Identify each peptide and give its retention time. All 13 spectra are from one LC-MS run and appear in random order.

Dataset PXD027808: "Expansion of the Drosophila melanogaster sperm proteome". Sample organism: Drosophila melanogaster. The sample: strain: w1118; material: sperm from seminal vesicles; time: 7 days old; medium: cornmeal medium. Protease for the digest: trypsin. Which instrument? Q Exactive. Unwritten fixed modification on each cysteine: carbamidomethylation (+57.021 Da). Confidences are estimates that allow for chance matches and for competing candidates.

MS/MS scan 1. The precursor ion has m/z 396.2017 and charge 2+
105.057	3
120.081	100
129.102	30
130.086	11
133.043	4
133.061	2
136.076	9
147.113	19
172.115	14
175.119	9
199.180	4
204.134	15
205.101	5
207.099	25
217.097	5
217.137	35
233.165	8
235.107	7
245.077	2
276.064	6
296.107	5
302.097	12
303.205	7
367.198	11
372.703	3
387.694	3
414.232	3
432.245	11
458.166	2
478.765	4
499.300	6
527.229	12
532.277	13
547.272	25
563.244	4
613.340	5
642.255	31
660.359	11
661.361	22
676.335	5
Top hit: MIDEGVK
Probability: 99%
Ion assignments: 147.113 = y1; 303.205 = y3; 432.245 = y4; 547.272 = y5; 660.359 = y6; 129.102 = y1-H2O; 130.086 = y1-NH3; 414.232 = y4-H2O; 217.137 = a2; 302.097 = int DEG
Retention time: 31.5 min

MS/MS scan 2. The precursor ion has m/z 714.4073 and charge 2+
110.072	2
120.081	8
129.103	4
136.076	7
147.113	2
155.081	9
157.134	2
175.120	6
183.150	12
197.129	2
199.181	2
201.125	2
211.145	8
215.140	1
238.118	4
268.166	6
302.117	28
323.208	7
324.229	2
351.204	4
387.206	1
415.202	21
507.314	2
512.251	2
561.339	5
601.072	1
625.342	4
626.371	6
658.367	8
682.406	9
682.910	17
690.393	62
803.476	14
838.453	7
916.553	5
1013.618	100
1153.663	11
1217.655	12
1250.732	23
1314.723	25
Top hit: IPGM(+15.99)PLLPGTLFR
Probability: 99%
Ion assignments: 175.120 = y1; 690.393 = y6; 803.476 = y7; 916.553 = y8; 1013.618 = y9; 507.314 = y9²⁺; 1217.655 = y11; 1314.723 = y12; 211.145 = b2; 268.166 = b3; 415.202 = b4; 512.251 = b5; 625.342 = b6; 1250.732 = y12-CH4SO; 351.204 = b4-CH4SO; 561.339 = b6-CH4SO; 183.150 = a2; 387.206 = a4; 682.406 = parent-CH4SO²⁺; 155.081 = int PG; 197.129 = int TL-H2O; 215.140 = int TL; 302.117 = int PGM(+15.99); 324.229 = int PLL; 120.081 = imm F
Retention time: 83.9 min

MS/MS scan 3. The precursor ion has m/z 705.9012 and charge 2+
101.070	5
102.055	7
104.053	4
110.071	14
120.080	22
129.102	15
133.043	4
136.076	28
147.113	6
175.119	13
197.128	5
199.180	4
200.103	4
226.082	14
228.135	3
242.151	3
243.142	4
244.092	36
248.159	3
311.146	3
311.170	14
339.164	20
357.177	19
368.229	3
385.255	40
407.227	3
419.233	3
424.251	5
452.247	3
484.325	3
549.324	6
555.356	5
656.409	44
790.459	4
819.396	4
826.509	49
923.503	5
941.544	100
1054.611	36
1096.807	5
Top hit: ENLIDGITAVPIR
Probability: 99%
Ion assignments: 175.119 = y1; 385.255 = y3; 484.325 = y4; 555.356 = y5; 656.409 = y6; 826.509 = y8; 941.544 = y9; 1054.611 = y10; 244.092 = b2; 357.177 = b3; 368.229 = y3-NH3; 226.082 = b2-H2O; 339.164 = b3-H2O; 452.247 = b4-H2O; 102.055 = a1; 197.128 = int VP; 228.135 = int NL
Retention time: 76.0 min

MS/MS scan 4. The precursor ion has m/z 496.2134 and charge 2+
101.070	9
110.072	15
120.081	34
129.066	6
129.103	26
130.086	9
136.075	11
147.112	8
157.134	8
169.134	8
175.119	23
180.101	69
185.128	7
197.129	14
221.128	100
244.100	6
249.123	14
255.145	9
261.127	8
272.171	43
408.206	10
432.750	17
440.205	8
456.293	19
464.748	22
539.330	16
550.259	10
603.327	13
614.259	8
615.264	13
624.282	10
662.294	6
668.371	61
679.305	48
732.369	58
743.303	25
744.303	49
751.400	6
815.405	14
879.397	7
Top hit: TFEEM(+15.99)YR
Probability: 95%
Ion assignments: 175.119 = y1; 614.259 = y4; 743.303 = y5; 249.123 = b2; 550.259 = y4-CH4SO; 679.305 = y5-CH4SO; 221.128 = a2; 120.081 = imm F; 136.075 = imm Y
Retention time: 38.5 min

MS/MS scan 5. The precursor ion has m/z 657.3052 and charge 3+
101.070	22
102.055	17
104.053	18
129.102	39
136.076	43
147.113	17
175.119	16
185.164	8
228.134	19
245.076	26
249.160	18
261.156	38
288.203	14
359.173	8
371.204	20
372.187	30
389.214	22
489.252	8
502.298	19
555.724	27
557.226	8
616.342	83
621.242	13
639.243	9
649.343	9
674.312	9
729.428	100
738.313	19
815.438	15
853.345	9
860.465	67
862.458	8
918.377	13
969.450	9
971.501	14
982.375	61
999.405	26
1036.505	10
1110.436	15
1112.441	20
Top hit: M(+15.99)SM(+15.99)KEVDEQMLNIQNK
Probability: 99%
Ion assignments: 147.113 = y1; 261.156 = y2; 389.214 = y3; 502.298 = y4; 616.342 = y5; 729.428 = y6; 860.465 = y7; 639.243 = b5; 738.313 = b6; 853.345 = b7; 982.375 = b8; 1110.436 = b9; 555.724 = b9²⁺; 621.242 = b10²⁺; 129.102 = y1-H2O; 371.204 = y3-H2O; 372.187 = y3-NH3; 971.501 = y8-NH3; 228.134 = int LN; 245.076 = int DE; 359.173 = int MLN; 101.070 = imm Q; 102.055 = imm E; 104.053 = imm M
Retention time: 50.9 min

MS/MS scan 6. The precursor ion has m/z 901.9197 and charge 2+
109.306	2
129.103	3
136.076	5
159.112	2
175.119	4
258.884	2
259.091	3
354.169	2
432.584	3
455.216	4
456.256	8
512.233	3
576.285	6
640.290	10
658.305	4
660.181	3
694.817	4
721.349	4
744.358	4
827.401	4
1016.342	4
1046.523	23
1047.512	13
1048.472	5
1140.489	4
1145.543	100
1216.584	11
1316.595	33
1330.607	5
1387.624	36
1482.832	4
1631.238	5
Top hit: EELTNAPPTECLCLR
Probability: 99%
Ion assignments: 175.119 = y1; 721.349 = y5; 1048.472 = y8; 1145.543 = y9; 1216.584 = y10; 1330.607 = y11; 259.091 = b2; 658.305 = b6; 354.169 = b3-H2O; 455.216 = b4-H2O; 640.290 = b6-H2O
Retention time: 61.5 min

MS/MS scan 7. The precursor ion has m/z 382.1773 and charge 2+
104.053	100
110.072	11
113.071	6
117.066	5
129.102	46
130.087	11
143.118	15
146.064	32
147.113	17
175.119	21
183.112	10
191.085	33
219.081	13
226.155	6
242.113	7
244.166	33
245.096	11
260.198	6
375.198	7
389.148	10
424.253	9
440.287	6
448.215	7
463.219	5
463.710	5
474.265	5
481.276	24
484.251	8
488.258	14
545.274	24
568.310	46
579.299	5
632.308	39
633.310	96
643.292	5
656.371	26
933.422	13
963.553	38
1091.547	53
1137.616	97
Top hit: MSGPM(+15.99)PK
Probability: 99%
Ion assignments: 147.113 = y1; 244.166 = y2; 488.258 = y4; 545.274 = y5; 632.308 = y6; 219.081 = b2; 129.102 = y1-H2O; 130.087 = y1-NH3; 226.155 = y2-H2O; 424.253 = y4-CH4SO; 481.276 = y5-CH4SO; 568.310 = y6-CH4SO; 191.085 = a2; 242.113 = int SGP; 389.148 = int SGPM(+15.99); 104.053 = imm M
Retention time: 24.2 min

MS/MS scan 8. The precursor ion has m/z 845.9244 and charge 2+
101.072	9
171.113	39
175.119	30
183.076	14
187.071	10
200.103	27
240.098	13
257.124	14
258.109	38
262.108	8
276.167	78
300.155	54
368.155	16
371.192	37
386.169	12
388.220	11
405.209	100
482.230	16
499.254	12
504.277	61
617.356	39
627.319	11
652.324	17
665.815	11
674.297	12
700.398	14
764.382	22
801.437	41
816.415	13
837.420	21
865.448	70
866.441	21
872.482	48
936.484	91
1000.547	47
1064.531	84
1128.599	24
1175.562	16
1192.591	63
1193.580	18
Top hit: LGEAQQQATM(+15.99)IVETR
Probability: 99%
Ion assignments: 175.119 = y1; 276.167 = y2; 405.209 = y3; 504.277 = y4; 617.356 = y5; 764.382 = y6; 865.448 = y7; 936.484 = y8; 1064.531 = y9; 1192.591 = y10; 171.113 = b2; 300.155 = b3; 371.192 = b4; 499.254 = b5; 627.319 = b6; 700.398 = y6-CH4SO; 872.482 = y8-CH4SO; 1000.547 = y9-CH4SO; 1128.599 = y10-CH4SO; 1175.562 = y10-NH3; 652.324 = y11-NH3²⁺; 482.230 = b5-NH3; 837.420 = parent-NH3²⁺; 187.071 = int GE; 200.103 = int AQ; 240.098 = int GEA-H2O; 257.124 = int QQ; 258.109 = int GEA; 386.169 = int GEAQ; 101.072 = imm Q
Retention time: 51.6 min

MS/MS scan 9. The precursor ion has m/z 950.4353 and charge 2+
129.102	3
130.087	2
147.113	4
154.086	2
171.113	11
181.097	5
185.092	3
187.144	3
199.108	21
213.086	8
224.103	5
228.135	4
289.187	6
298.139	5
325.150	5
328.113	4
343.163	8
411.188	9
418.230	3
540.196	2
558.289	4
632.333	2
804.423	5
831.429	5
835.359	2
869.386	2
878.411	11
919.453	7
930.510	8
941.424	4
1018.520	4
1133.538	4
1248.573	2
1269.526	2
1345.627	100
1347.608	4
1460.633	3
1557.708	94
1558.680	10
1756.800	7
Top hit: GSPTPDPDDVDCLLEAAK
Probability: 99%
Ion assignments: 147.113 = y1; 289.187 = y3; 418.230 = y4; 804.423 = y7; 919.453 = y8; 1018.520 = y9; 1133.538 = y10; 1248.573 = y11; 1345.627 = y12; 1460.633 = y13; 1557.708 = y14; 878.411 = y16²⁺; 343.163 = b4; 129.102 = y1-H2O; 130.087 = y1-NH3; 224.103 = b3-H2O; 325.150 = b4-H2O; 941.424 = parent-H2O²⁺; 171.113 = int PT-CO; 181.097 = int PT-H2O; 185.092 = int SP; 199.108 = int PT; 213.086 = int PD; 328.113 = int DPD; 411.188 = int PTPD; 540.196 = int PDPDD
Retention time: 75.0 min

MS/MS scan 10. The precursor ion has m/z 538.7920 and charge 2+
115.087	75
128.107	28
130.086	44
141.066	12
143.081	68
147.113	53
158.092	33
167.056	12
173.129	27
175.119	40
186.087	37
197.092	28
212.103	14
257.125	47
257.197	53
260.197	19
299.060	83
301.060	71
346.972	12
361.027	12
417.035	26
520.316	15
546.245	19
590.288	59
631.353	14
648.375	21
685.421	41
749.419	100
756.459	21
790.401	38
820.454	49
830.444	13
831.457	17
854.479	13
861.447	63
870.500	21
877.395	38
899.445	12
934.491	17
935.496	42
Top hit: AANATQM(+15.99)LLK
Probability: 99%
Ion assignments: 147.113 = y1; 260.197 = y2; 520.316 = y4; 648.375 = y5; 749.419 = y6; 820.454 = y7; 143.081 = b2; 257.125 = b3; 130.086 = y1-NH3; 631.353 = y5-NH3; 685.421 = y6-CH4SO; 756.459 = y7-CH4SO; 870.500 = y8-CH4SO; 115.087 = a2
Retention time: 40.7 min

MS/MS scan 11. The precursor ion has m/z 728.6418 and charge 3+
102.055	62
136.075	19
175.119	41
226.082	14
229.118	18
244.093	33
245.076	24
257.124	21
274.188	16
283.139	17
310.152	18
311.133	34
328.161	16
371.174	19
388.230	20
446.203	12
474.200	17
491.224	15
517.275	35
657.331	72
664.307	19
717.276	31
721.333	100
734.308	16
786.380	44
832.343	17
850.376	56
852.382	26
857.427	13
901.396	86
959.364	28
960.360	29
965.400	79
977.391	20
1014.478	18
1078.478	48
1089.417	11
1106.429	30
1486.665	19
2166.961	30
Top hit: QGAAYNENEELDEGM(+15.99)ENVR
Probability: 99%
Ion assignments: 175.119 = y1; 274.188 = y2; 388.230 = y3; 517.275 = y4; 664.307 = y5; 721.333 = y6; 850.376 = y7; 965.400 = y8; 1078.478 = y9; 257.124 = b3; 328.161 = b4; 491.224 = b5; 734.308 = b7; 977.391 = b9; 1106.429 = b10; 657.331 = y6-CH4SO; 901.396 = y8-CH4SO; 1014.478 = y9-CH4SO; 310.152 = b4-H2O; 311.133 = b4-NH3; 474.200 = b5-NH3; 717.276 = b7-NH3; 960.360 = b9-NH3; 1089.417 = b10-NH3; 226.082 = int NE-H2O; 229.118 = int LD; 244.093 = int NE; 245.076 = int DE; 102.055 = imm E; 136.075 = imm Y
Retention time: 47.2 min

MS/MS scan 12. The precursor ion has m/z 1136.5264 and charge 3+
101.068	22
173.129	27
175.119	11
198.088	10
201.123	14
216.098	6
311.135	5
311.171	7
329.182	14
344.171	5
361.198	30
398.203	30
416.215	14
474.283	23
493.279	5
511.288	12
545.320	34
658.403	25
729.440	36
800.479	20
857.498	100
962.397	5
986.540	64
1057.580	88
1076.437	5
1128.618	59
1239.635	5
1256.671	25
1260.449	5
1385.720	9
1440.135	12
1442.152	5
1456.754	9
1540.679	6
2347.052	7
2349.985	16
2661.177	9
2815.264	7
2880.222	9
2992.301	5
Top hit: SLQSIGCSEVHVDNM(+15.99)DYAEQAAEGAALAIWR
Probability: 99%
Ion assignments: 175.119 = y1; 361.198 = y2; 474.283 = y3; 545.320 = y4; 658.403 = y5; 729.440 = y6; 800.479 = y7; 857.498 = y8; 986.540 = y9; 1057.580 = y10; 1128.618 = y11; 1256.671 = y12; 1385.720 = y13; 1456.754 = y14; 1440.135 = y26²⁺; 201.123 = b2; 329.182 = b3; 416.215 = b4; 344.171 = y2-NH3; 2815.264 = y26-CH4SO; 311.171 = b3-H2O; 398.203 = b4-H2O; 511.288 = b5-H2O; 173.129 = a2; 198.088 = int QS-H2O; 216.098 = int QS
Retention time: 84.9 min

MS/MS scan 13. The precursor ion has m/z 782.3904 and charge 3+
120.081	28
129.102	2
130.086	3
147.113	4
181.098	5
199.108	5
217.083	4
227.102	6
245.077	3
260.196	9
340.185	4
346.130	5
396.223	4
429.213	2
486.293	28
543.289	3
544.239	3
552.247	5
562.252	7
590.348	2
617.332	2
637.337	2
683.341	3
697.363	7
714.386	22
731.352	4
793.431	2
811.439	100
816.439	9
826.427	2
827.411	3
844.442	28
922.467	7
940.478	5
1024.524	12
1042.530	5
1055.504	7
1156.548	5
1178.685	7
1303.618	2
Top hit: FPGLQMGLPTFTDEPPMPELK
Probability: 99%
Ion assignments: 147.113 = y1; 260.196 = y2; 486.293 = y4; 617.332 = y5; 714.386 = y6; 811.439 = y7; 940.478 = y8; 1055.504 = y9; 1156.548 = y10; 1303.618 = y11; 543.289 = b5; 731.352 = b7; 844.442 = b8; 1042.530 = b10; 129.102 = y1-H2O; 130.086 = y1-NH3; 697.363 = y6-NH3; 793.431 = y7-H2O; 922.467 = y8-H2O; 826.427 = b8-H2O; 827.411 = b8-NH3; 1024.524 = b10-H2O; 816.439 = a8; 181.098 = int PT-H2O; 199.108 = int PT; 217.083 = int TD; 227.102 = int EP; 245.077 = int DE; 340.185 = int PEL; 396.223 = int PGLQ; 552.247 = int PPMPE; 562.252 = int PTFTD; 120.081 = imm F
Retention time: 93.7 min